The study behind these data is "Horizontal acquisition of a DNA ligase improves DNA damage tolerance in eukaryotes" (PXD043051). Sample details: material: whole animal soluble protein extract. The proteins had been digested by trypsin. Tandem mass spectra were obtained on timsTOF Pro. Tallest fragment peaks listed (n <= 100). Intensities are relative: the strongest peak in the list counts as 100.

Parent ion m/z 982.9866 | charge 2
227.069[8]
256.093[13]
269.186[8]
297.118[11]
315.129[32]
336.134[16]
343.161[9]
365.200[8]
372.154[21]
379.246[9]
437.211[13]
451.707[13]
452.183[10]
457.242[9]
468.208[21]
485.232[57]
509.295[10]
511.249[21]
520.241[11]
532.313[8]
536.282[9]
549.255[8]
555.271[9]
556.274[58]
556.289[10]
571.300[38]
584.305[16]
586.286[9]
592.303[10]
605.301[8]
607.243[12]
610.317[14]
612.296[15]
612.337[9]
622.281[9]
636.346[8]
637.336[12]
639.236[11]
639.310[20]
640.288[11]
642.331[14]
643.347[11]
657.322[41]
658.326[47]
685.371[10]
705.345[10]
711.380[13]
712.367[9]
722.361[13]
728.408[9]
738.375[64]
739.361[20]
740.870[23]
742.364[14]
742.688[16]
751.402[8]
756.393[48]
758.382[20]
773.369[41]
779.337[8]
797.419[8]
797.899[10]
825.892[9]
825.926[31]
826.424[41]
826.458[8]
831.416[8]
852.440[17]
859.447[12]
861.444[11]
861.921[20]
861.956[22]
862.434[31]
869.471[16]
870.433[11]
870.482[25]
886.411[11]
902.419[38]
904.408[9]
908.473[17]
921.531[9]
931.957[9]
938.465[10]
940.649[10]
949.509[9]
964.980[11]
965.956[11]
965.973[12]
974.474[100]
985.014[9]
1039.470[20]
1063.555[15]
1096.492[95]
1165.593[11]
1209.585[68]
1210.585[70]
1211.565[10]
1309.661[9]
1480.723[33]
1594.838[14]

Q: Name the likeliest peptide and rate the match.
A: NEAGLATVLGHEMAHATSR [almost certain]

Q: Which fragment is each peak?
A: b2-NH3+ = 227.069, b3-H2O+ = 297.118, b3+ = 315.129, b4+ = 372.154, a5+ = 457.242, b5-NH3+ = 468.208, b5+ = 485.232, y9++ = 520.241, b6+ = 556.274, y5+ = 571.300, y11++ = 605.301, b7-H2O+ = 639.310, b7-NH3+ = 640.288, y6+ = 642.331, b7+ = 657.322, y13++ = 705.345, b8-H2O+ = 738.375, b8-NH3+ = 739.361, y14++ = 740.870, b8+ = 756.393, y7+ = 773.369, y15++ = 797.419, y16++ = 825.926, y16++ M+1 = 826.424, b9-NH3+ = 852.440, y17++ = 861.444, b9+ = 869.471, y8+ = 902.419, b10-H2O+ = 908.473, parent-NH3++ = 974.474, y9+ = 1039.470, b11+ = 1063.555, y10+ = 1096.492, y11+ = 1209.585, y11+ M+1 = 1210.585, y14+ = 1480.723

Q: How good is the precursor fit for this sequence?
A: By calculation the m/z is 982.9840, which means an error of +2.7 ppm.